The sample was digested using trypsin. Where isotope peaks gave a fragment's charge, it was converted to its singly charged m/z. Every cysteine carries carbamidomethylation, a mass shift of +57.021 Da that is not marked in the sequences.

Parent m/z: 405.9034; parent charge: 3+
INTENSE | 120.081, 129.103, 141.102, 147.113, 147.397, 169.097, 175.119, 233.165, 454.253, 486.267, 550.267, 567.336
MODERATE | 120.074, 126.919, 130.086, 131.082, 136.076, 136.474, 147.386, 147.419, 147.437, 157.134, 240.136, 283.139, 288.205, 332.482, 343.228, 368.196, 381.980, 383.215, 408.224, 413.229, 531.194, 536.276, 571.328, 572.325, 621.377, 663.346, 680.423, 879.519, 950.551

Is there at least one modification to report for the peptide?
Negative.

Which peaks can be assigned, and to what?
175.119 y1 +R; 383.215 y3 +AH; 454.253 y4 +A; 567.336 y5 +L; 680.423 y6 +L; 879.519 y8 +AQ; 950.551 y9 +A; 169.097 b2 +PA; 408.224 b5 +PAA; 141.102 a2; 240.136 APA internal; 368.196 PAAQ internal

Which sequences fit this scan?
PAPAAQLLAAHR
Estimated confidence: almost certain, 99%